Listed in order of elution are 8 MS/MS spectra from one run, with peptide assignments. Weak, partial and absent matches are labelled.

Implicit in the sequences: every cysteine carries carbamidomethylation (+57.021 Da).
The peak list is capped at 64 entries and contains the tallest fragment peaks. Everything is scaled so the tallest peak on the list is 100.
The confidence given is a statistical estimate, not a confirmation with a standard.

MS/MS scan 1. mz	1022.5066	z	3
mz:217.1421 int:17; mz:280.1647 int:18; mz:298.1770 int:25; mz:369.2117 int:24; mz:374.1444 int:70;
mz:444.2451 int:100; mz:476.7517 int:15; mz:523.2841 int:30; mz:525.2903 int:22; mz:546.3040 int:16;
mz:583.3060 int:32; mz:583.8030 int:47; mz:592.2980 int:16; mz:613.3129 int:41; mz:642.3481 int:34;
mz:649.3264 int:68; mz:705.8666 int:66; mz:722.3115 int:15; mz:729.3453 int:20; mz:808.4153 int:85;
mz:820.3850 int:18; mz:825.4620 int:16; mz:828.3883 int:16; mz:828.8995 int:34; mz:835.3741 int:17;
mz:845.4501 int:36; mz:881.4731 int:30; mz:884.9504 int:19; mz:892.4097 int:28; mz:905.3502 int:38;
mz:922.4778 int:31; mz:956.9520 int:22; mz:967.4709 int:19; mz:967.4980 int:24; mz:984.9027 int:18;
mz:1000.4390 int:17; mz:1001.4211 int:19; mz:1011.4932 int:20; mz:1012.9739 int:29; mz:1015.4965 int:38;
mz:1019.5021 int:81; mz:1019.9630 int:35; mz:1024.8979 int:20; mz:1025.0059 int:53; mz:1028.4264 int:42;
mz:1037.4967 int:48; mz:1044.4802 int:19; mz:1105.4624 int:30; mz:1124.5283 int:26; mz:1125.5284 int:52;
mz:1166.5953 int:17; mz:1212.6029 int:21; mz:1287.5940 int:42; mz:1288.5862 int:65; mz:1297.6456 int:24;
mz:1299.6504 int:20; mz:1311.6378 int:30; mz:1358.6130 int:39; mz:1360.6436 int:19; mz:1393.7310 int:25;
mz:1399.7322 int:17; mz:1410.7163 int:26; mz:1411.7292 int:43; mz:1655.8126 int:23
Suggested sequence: TTLQPTPAAAVDMLPTVAYSDNPSTSFAAK
Probability correct: 0.90
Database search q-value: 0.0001
Peaks accounted for: y5 = 523.2841, y8 = 808.4153, y9 = 922.4778, y10 = 1037.4967, y11 = 1124.5283, y12 = 1287.5940, y13 = 1358.6130, y14^2 = 729.3453, y16 = 1655.8126, y16^2 = 828.3883, y17^2 = 884.9504, y24^2 = 1212.6029, y26^2 = 1311.6378, b4 = 444.2451, b6 = 642.3481, b9 = 881.4731, b12 = 1166.5953, b13 = 1297.6456, b14 = 1410.7163, b3-H2O = 298.1770, b14-NH3 = 1393.7310, internal PTVA = 369.2117, y12 13C = 1288.5862, b14 13C = 1411.7292

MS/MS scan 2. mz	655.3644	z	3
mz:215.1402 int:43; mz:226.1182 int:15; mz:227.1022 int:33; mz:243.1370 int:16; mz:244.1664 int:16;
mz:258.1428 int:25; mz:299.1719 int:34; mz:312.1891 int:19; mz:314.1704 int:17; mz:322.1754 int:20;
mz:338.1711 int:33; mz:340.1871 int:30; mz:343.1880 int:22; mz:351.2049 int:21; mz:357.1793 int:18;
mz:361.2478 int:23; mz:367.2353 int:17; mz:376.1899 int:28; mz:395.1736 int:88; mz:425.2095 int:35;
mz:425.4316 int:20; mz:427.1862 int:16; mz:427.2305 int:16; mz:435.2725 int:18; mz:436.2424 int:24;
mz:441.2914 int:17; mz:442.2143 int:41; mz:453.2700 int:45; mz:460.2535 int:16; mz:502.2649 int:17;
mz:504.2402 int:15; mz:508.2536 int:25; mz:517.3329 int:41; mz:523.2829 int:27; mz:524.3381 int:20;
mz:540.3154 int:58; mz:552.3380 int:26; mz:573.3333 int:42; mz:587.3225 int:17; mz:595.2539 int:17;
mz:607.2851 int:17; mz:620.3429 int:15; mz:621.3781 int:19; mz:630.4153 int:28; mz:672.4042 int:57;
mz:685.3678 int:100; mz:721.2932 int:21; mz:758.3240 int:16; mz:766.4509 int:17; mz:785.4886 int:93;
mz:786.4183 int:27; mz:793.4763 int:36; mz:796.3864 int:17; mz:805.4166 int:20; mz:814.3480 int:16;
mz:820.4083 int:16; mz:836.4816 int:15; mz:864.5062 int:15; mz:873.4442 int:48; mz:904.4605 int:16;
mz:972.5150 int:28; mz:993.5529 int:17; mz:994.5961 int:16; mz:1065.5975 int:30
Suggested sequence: NALAGLPEILVSTPACIPK
Probability correct: 0.90
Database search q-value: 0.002
Peaks accounted for: y2 = 244.1664, y6 = 685.3678, y6^2 = 343.1880, y7 = 786.4183, y8 = 873.4442, y9 = 972.5150, b3 = 299.1719, b5 = 427.2305, b6 = 540.3154, b6-NH3 = 523.2829, b7-NH3 = 620.3429, internal LPE-H2O = 322.1754, internal LPE = 340.1871, internal STPA = 357.1793, internal PACI = 442.2143, internal LPEI = 453.2700, internal PEILV = 552.3380
Likely co-fragmented peptide: EIAEAYLGVTIK [z=2] - b3 = 314.1704, y3 = 361.2478, y5 = 517.3329, y6 = 630.4153

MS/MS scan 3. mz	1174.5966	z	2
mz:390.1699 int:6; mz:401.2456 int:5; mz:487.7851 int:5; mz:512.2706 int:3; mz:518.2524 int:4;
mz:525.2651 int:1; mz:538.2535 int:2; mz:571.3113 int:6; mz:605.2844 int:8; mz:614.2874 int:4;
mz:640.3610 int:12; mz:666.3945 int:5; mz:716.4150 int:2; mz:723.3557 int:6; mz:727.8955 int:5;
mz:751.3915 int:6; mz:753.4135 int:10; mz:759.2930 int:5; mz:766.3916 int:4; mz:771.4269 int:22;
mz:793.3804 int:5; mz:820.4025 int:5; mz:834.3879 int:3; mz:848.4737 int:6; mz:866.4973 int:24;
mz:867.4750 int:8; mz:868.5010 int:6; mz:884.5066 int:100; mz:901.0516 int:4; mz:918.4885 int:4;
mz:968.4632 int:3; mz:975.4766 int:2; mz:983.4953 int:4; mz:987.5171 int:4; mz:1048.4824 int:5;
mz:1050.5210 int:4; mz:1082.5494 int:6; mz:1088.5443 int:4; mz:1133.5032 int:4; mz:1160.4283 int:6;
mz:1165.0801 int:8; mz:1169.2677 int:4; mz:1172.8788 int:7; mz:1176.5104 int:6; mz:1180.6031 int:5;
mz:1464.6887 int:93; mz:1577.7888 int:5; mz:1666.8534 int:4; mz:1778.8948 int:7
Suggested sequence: LEQSLSLIPYEELDISDEVR
Probability correct: 0.90
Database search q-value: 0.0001
Peaks accounted for: y4 = 518.2524, y5 = 605.2844, y12 = 1464.6887, y13 = 1577.7888, b5 = 571.3113, b7 = 771.4269, b8 = 884.5066, b7-H2O = 753.4135, b8-H2O = 866.4973, b8-NH3 = 867.4750, internal PYE = 390.1699

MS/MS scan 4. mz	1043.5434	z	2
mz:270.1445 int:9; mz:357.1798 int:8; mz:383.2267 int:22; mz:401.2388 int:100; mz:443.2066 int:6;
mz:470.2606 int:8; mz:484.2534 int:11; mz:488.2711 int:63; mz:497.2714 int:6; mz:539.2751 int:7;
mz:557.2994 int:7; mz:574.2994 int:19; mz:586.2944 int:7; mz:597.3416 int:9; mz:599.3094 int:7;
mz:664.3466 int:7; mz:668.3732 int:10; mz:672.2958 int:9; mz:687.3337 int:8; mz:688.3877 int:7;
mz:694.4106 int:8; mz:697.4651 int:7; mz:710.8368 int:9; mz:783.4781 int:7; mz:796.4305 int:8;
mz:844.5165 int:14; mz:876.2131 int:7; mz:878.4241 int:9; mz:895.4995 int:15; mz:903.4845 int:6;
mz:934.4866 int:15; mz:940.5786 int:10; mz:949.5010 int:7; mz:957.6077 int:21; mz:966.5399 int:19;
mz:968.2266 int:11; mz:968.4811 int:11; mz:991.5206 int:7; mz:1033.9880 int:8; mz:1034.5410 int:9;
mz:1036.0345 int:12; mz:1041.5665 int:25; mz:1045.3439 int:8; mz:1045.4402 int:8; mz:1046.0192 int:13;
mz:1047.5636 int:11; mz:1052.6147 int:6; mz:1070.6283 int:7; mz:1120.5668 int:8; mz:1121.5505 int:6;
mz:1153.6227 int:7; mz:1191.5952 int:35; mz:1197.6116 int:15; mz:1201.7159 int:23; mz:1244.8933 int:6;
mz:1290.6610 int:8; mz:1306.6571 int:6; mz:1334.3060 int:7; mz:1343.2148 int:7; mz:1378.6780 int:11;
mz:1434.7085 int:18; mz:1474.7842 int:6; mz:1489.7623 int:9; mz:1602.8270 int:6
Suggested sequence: VAQNALAQVAWNFVNDGLR
Probability correct: 0.90
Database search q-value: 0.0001
Peaks accounted for: y5 = 574.2994, y8 = 934.4866, y9 = 1120.5668, y10 = 1191.5952, y11 = 1290.6610, y13 = 1489.7623, y14 = 1602.8270, b5 = 484.2534, b6 = 597.3416, b7 = 668.3732, b8 = 796.4305, b9 = 895.4995, b10 = 966.5399, b10-NH3 = 949.5010, prec-H2O^2 = 1034.5410

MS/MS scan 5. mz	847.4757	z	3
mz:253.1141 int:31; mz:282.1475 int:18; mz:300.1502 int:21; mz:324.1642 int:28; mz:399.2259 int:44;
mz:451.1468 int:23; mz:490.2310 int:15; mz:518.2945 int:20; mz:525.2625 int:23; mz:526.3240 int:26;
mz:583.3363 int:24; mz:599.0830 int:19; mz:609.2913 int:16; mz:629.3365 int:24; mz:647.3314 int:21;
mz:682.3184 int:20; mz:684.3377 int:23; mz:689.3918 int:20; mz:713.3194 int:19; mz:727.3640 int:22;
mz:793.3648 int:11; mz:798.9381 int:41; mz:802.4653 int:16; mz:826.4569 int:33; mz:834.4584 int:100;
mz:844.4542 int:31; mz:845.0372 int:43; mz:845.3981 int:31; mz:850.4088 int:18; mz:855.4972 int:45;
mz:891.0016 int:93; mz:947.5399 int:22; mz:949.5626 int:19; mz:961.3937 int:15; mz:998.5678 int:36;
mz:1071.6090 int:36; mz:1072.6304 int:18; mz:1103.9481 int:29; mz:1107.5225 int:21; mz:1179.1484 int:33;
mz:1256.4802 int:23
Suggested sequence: ALDVFTLLASDGIYITLRGFLNK
Probability correct: 0.90
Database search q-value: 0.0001
Peaks accounted for: y14^2 = 798.9381, y15^2 = 834.4584, y16^2 = 891.0016, y17^2 = 947.5399, y19^2 = 1071.6090, b3 = 300.1502, b4 = 399.2259, b6 = 647.3314, y12-NH3^2 = 689.3918, b3-H2O = 282.1475, b6-H2O = 629.3365, b8-H2O = 855.4972

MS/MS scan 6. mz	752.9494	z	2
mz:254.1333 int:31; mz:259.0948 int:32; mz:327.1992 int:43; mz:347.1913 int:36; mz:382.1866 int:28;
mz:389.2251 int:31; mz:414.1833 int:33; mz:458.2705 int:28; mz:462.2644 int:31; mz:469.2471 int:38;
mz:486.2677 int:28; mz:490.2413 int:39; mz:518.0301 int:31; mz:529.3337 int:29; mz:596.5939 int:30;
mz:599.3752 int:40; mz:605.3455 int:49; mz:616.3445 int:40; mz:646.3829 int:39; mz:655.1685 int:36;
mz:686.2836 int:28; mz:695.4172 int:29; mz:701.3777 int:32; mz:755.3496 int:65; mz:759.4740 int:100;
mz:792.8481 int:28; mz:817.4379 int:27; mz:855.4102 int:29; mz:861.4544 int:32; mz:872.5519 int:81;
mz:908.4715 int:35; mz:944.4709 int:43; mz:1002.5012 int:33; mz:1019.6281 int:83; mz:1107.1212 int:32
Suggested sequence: MGALLFLISALLSR
Probability correct: 0.90
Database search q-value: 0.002
Peaks accounted for: y6 = 646.3829, y7 = 759.4740, y8 = 872.5519, y9 = 1019.6281, b5 = 486.2677

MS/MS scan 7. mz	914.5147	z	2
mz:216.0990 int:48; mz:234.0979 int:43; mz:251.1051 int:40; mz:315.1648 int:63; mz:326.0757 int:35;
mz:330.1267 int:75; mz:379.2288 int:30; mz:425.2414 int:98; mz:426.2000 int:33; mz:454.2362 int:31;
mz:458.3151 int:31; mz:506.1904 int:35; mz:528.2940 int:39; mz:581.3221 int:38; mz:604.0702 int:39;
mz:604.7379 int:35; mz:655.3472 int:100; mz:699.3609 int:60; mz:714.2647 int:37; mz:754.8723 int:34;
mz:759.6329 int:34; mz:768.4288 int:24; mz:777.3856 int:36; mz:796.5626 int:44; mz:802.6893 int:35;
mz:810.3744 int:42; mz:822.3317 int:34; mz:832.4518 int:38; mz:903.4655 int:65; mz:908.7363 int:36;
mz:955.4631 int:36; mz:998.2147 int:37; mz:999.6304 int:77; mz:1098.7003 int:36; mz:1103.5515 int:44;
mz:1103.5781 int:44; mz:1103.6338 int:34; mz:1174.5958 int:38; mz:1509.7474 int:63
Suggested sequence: AEEIADTVMALILGLLR
Probability correct: 0.90
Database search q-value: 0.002
Peaks accounted for: y4 = 458.3151, y9 = 999.6304, y10 = 1098.7003, b3 = 330.1267

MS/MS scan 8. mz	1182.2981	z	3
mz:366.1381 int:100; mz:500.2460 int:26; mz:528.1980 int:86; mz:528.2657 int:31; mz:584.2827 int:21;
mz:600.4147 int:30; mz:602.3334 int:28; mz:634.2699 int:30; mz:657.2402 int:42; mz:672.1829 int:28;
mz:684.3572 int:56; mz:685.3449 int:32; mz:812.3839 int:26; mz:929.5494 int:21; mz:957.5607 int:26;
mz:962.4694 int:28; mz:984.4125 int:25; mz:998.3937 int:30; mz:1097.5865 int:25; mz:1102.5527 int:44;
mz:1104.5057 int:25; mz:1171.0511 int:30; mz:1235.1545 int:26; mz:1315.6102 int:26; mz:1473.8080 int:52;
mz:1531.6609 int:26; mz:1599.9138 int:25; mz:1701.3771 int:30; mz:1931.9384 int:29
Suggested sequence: DGIEIGVITYTVLVDWMANLGLIEEAEQLLVK
Probability correct: 0.60
Not ruled out: other, probability 0.40
Peaks accounted for: y5 = 600.4147, b5 = 528.2657, b7 = 684.3572, b14 = 1473.8080

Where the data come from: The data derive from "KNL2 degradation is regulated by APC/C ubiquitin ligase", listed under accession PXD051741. The sample was taken from Arabidopsis thaliana. The study asks how the kinetochore protein KNL2 is degraded in Arabidopsis and tests the role of the APC/C ubiquitin ligase. Tagged KNL2 was affinity-purified from Arabidopsis suspension cells, and the co-purified proteins were identified by gel-based LC-MS/MS to find interaction partners, including ubiquitin-pathway proteins. Experimental condition: extract: IgG bead affinity purification, in-gel tryptic digest. Protein cleavage by trypsin. Data were collected on maXis.